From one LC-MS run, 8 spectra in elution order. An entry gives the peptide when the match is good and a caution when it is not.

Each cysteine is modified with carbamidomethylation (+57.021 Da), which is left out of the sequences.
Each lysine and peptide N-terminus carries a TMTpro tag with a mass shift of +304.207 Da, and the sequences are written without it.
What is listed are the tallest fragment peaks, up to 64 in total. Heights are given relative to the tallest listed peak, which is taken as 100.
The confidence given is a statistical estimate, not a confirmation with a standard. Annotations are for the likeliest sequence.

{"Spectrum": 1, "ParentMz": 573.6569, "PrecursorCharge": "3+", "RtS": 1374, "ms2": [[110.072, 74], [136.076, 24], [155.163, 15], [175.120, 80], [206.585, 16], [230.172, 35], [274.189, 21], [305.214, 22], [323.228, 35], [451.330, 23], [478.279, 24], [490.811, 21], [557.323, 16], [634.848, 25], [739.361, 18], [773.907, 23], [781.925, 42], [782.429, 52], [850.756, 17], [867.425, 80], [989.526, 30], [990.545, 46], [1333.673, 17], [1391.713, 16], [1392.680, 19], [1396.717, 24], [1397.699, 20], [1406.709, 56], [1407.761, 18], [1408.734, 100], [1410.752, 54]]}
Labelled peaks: y1 175.120, y5 739.361, y6 867.425, b3++ 490.811, b5++ 634.848, immonium Y 136.076
Candidate sequences:
1) KDQCQYIR | 0.75

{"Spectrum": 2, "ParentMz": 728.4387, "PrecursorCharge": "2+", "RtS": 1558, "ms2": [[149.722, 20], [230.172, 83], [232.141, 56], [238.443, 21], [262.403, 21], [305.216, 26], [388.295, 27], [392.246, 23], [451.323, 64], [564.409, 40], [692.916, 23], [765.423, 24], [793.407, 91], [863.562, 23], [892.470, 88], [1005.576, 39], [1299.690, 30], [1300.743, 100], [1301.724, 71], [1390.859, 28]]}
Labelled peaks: y1 451.323, y2 564.409, y5 863.562, b1 392.246, b5 793.407, b6 892.470, b7 1005.576, cleaved tag 305.216
Candidate sequences:
1) SSNAEVIK | 0.90

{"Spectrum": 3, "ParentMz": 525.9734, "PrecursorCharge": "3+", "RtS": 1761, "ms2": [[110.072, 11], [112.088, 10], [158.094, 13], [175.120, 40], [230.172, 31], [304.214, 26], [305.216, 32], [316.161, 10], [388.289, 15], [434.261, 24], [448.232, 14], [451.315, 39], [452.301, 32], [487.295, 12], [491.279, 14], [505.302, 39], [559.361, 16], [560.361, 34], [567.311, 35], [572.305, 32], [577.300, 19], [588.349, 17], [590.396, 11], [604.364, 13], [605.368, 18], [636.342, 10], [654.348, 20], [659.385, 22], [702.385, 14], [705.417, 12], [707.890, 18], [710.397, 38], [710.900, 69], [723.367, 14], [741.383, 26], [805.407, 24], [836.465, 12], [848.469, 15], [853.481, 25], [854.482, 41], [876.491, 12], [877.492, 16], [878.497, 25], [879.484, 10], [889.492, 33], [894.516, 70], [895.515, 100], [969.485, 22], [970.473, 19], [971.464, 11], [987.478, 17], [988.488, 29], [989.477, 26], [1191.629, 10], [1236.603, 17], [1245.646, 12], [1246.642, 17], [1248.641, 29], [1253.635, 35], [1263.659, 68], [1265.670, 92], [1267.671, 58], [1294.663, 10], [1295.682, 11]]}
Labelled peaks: y1 451.315, y2++ 304.214, y6++ 505.302, b2 567.311, b3 654.348, b6 969.485, y2-NH3 590.396, y3-NH3 705.417, b4-H2O 723.367, immonium R-NH3 112.088, cleaved tag 305.216
Candidate sequences:
1) FDSSLDRK | 0.80

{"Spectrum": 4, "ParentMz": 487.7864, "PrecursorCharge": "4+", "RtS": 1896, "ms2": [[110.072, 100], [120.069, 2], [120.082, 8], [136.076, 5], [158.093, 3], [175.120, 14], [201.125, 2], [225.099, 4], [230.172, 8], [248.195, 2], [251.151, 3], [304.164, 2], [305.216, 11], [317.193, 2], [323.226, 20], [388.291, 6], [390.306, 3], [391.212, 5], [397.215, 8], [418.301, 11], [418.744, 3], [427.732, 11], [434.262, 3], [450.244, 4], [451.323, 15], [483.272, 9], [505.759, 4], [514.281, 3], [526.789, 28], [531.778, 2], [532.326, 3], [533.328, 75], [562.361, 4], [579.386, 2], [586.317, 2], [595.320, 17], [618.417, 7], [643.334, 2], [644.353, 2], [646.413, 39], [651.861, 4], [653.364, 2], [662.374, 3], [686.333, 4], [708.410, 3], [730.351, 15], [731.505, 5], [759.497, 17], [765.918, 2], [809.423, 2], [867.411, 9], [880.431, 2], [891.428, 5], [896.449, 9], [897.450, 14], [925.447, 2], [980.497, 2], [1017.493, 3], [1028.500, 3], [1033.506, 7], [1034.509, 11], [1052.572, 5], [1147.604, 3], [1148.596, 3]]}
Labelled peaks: no assignments
Candidate sequences: not identified

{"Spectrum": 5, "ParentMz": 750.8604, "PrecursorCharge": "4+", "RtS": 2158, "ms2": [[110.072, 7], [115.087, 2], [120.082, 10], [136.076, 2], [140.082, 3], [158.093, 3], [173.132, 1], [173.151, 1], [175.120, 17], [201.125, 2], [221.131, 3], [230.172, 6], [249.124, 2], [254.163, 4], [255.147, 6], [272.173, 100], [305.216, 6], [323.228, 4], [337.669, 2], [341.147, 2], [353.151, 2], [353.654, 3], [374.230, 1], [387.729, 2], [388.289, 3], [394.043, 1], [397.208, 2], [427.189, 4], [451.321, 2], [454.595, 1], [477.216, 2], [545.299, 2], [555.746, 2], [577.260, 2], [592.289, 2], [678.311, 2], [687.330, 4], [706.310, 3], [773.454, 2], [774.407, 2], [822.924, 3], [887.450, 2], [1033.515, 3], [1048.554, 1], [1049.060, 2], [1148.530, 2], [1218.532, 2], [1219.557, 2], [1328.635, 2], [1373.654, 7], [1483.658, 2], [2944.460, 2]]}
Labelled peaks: no assignments
Candidate sequences: no confident match

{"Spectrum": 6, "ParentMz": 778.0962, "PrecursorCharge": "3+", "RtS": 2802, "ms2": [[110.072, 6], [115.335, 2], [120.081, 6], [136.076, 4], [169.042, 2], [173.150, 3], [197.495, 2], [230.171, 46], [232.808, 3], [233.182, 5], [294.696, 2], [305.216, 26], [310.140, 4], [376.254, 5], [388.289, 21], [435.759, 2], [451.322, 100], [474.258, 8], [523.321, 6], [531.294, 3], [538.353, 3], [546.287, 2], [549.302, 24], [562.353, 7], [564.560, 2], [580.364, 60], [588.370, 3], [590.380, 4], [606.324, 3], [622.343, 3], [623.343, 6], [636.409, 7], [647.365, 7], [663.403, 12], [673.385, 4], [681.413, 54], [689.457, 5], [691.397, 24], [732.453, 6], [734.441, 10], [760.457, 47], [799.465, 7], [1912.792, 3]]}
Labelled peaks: no assignments
Candidate sequences: no peptide assigned

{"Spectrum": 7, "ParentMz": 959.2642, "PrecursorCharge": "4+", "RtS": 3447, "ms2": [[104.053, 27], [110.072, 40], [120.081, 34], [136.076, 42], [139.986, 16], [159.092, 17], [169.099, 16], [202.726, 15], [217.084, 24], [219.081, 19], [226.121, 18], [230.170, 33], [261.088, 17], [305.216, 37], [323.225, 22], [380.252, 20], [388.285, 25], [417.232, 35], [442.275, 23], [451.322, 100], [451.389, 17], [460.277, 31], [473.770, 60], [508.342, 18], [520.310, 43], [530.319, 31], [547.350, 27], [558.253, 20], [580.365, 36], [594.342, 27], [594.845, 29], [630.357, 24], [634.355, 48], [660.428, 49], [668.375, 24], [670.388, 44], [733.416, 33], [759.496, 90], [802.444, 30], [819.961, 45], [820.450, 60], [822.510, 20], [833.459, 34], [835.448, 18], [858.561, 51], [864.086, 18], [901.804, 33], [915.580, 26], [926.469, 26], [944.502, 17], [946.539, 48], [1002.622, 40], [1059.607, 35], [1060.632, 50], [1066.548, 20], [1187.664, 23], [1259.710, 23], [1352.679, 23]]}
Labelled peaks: y1 451.322, y9++ 819.961, b2 547.350, b3 660.428, b4 759.496, b5 858.561, b6 915.580, b7 1002.622, immonium M 104.053, immonium F 120.081, immonium Y 136.076, cleaved tag 305.216
Candidate sequences:
1) LELVVGSPASCMELELYGADDKFYSK | 0.90

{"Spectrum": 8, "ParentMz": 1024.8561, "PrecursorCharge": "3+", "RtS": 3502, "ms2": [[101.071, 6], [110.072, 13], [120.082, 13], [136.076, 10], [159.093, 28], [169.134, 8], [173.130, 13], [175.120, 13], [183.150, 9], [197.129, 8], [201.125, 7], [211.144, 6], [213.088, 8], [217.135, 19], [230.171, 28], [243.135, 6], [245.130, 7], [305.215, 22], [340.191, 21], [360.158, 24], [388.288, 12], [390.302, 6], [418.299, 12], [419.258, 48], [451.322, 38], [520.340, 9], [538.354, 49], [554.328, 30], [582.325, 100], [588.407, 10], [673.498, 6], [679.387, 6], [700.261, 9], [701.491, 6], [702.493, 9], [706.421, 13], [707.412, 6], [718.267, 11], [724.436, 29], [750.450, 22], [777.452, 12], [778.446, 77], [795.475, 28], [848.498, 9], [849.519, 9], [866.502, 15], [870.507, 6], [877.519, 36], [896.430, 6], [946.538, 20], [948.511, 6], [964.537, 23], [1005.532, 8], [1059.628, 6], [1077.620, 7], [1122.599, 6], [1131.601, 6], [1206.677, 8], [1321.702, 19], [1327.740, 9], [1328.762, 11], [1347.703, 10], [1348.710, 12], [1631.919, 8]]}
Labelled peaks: y1 175.120, y9 1122.599, b6 948.511, b7 1005.532, immonium Q 101.071, immonium Y 136.076, cleaved tag 305.215
Candidate sequences:
1) TNQQTAGLEIMEQMALLQETAYER | 0.40
2) LSSFREECGWAPQCLHPSSSK with an M+1 precursor | 0.25

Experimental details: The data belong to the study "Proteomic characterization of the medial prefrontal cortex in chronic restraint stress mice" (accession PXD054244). The sample derives from Mus musculus. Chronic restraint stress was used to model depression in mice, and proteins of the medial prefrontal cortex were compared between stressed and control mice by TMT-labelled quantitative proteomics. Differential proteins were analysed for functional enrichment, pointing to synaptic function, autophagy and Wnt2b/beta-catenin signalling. Sample conditions: material: medial prefrontal cortex. enzyme=trypsin. Acquisition instrument: Orbitrap Fusion Lumos.